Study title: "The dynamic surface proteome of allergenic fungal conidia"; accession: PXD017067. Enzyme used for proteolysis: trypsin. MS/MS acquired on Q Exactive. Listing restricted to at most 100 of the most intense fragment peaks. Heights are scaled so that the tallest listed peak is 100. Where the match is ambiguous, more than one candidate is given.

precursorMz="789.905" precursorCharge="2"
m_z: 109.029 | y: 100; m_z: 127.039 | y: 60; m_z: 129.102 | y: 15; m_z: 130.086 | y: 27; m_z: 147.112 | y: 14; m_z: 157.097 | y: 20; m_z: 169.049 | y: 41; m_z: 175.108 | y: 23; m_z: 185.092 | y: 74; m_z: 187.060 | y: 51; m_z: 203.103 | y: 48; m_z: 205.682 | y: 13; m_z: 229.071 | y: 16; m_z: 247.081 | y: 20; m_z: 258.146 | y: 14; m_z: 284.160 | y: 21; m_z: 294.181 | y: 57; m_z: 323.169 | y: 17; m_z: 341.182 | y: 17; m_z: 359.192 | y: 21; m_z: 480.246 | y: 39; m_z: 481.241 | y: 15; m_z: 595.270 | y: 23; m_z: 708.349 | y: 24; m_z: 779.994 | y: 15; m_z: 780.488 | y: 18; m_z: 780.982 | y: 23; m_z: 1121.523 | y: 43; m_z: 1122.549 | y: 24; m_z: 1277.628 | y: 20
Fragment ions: 147.11 = y1, 294.18 = y2, 480.25 = y4, 595.27 = y5, 708.35 = y6, 1277.63 = y12, 203.10 = b2, 359.19 = b4, 129.10 = y1-18, 130.09 = y1-17, 185.09 = b2-18, 284.16 = b3-18, 341.18 = b4-18, 175.11 = a2, 157.10 = int VG, 258.15 = int TVG
Shortlist:
1) TTVGVANDLLDADFK	99%
PTMs: none
Formula: C69H111N17O25
Intensity explained: 50%
Protein: Tripeptidyl-peptidase sed2 (sed2, Q70J59)
Protein positions: 125-139
Observed mass: 1577.795 Da